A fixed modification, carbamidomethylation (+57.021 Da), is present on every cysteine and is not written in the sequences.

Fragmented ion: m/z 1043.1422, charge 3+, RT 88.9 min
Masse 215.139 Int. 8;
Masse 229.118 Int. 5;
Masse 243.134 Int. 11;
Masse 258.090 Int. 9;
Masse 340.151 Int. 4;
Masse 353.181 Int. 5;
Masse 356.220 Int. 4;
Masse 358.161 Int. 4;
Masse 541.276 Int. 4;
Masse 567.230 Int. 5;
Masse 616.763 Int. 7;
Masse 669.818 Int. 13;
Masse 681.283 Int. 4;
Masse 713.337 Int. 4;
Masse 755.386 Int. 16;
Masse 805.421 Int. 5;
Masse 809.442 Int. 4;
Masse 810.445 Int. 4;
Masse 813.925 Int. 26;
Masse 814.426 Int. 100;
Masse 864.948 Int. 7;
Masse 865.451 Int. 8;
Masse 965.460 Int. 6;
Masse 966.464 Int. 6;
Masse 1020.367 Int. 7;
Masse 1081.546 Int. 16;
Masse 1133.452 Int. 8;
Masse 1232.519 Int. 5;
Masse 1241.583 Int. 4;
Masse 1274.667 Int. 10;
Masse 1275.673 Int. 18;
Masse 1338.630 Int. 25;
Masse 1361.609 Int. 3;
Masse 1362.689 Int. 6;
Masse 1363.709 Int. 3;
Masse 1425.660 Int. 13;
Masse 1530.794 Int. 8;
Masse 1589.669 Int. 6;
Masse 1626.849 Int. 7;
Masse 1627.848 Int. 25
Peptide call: unidentified
Observed mass: 3126.405 Da

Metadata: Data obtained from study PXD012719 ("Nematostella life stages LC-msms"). This one is from Nematostella vectensis. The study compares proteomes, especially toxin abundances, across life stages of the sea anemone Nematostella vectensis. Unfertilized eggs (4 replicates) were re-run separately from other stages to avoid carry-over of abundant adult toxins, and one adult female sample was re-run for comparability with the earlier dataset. The digesting enzyme was trypsin. Instrument: Q Exactive, HCD.